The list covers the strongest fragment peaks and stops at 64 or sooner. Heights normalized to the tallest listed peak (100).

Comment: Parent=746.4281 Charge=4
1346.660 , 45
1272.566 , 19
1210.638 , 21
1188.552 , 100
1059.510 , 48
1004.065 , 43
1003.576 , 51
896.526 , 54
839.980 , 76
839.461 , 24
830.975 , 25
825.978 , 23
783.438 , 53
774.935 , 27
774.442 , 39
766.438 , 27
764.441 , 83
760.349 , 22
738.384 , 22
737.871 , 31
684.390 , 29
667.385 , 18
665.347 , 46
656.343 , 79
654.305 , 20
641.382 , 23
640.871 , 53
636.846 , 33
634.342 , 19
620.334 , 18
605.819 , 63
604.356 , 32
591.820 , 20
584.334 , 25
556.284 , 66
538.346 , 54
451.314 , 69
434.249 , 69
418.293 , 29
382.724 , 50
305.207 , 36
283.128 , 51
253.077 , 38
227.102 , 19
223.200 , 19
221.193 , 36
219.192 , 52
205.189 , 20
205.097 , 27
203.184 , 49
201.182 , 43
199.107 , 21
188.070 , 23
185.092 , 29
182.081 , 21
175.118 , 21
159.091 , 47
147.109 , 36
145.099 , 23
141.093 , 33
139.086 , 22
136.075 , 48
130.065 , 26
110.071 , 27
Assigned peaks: 451.314: y1, 538.346: y2, 667.385: y3, 764.441: y4, 382.724: y4++, 434.249: b1, 584.334: b4++, 640.871: b5++, 684.390: b6++, 783.438: b8++, 839.980: b9++, 896.526: b10++, 1003.576: b12++, 774.442: b8-H2O++, 774.935: b8-NH3++, 830.975: b9-H2O++, 159.091: immonium W
Best candidate: [iTRAQ8plex]-EDK[iTRAQ8plex]WISPTILVDVNPESK[iTRAQ8plex] 99%
Theoretical neutral mass: 2981.6842 Da
Error: -0.3 ppm
Intensity explained: 34%
Bond coverage: 12 of 17
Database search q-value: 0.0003
Measured neutral mass: 2981.683 Da

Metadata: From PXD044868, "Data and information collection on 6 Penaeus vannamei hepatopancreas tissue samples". The sample derives from Penaeus vannamei. Sample conditions: material: hepatopancreas; treatment: white spot syndrome virus infection; time: 12 h post infection. The enzyme used for digestion was trypsin. The instrument in this experiment was Q Exactive HF.